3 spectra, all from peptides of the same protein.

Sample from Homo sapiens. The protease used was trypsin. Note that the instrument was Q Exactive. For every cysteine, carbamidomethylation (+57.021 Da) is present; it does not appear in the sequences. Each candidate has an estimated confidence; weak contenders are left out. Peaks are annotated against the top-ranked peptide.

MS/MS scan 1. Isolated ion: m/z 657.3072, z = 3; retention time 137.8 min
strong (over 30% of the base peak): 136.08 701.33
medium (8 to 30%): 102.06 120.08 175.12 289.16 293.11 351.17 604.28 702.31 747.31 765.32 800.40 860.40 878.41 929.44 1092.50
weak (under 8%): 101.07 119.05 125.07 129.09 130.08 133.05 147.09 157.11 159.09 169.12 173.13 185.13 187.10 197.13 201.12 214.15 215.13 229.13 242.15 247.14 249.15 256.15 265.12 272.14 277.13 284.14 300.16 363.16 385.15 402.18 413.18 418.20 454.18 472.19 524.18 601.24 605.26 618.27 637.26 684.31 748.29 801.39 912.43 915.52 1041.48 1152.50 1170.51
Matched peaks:
ion	m/z
y1+	175.12
y2+	289.16
y3+	418.20
y4+	604.28
y5+	701.33
y5++	351.17
y6+	800.40
y7+	929.44
y8+	1092.50
b2+	242.15
b3+	402.18
b6+	765.32
b7+	878.41
b8+	1041.48
b9+	1170.51
y5-NH3+	684.31
y7-NH3+	912.43
b3-NH3+	385.15
b4-NH3+	472.19
b5-H2O+	618.27
b6-H2O+	747.31
b6-NH3+	748.29
b7-H2O+	860.40
b9-H2O+	1152.50
a1+	101.07
a2+	214.15
internal VP	197.13
internal PW-CO	256.15
internal YE-CO	265.12
internal PW	284.14
internal YE	293.11
internal PWE	413.18
internal CSFE	524.18
Imm-E	102.06
Imm-F	120.08
Imm-Y	136.08
Imm-W	159.09
First choice: QLCSFEIYEVPWENR
Confidence: 99%

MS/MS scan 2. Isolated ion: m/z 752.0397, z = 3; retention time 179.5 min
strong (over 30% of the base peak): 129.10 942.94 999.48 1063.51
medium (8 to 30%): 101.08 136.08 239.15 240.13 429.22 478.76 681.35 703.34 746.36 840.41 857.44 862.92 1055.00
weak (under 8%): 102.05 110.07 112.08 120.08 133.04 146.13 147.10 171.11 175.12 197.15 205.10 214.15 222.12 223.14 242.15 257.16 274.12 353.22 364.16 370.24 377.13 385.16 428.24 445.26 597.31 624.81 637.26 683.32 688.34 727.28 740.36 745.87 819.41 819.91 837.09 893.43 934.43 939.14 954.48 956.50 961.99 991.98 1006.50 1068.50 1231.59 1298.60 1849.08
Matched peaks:
ion	m/z
y1+	175.12
y3+	445.26
y3++	223.14
y6+	857.44
y6++	429.22
y7+	956.50
y7++	478.76
y9++	624.81
y10++	681.35
y11++	745.87
y12++	819.41
y13++	862.92
y14++	942.94
y15++	999.48
y16++	1063.51
b2+	257.16
b3+	370.24
b7+	893.43
b8+	1006.50
b10+	1298.60
y3-NH3+	428.24
y6-NH3+	840.41
y9-NH3+	1231.59
y14-NH3++	934.43
y16-NH3++	1055.00
b2-H2O+	239.15
b2-NH3+	240.13
b3-NH3+	353.22
p-NH3+++	746.36
internal QL-CO	214.15
internal QL	242.15
internal LC	274.12
internal PWENR	683.32
Imm-F	120.08
Imm-C(cam)	133.04
Imm-Y	136.08
y12++ M+1	819.91
First choice: KQLCSFEIYEVPWENRR
Confidence: 99%

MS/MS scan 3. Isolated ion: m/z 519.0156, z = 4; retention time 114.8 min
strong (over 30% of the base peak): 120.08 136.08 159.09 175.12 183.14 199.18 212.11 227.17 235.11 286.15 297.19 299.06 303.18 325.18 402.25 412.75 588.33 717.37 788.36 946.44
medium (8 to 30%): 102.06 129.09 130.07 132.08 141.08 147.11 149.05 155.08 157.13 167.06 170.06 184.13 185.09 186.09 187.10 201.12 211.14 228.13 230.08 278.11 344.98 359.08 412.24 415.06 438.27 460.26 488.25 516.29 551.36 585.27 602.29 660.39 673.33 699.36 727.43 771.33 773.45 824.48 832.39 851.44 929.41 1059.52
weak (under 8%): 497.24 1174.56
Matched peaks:
ion	m/z
y1+	175.12
y2+	303.18
y3+	402.25
y4+	588.33
y5+	717.37
y6+	832.39
y7+	946.44
y8+	1059.52
y9+	1174.56
b5+	438.27
b6+	551.36
y2-NH3+	286.15
y5-H2O+	699.36
y7-NH3+	929.41
a2+	199.18
internal PG	155.08
internal NA	186.09
internal ND	230.08
internal YN	278.11
internal PGGIY	488.25
internal PGGIYN	602.29
Imm-E	102.06
Imm-Y	136.08
Imm-W	159.09
First choice: IIPGGIYNADLNDEWVQR
Confidence: 99%

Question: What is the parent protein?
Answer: Cystatin-SN (CST1, P01037).

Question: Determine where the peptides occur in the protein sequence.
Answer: IIPGGIYNADLNDEWVQR (29-46), KQLCSFEIYEVPWENRR (115-131), QLCSFEIYEVPWENR (116-130).

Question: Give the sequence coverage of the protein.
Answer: Residues covered: 35; residues in the protein: 141; coverage: 25%.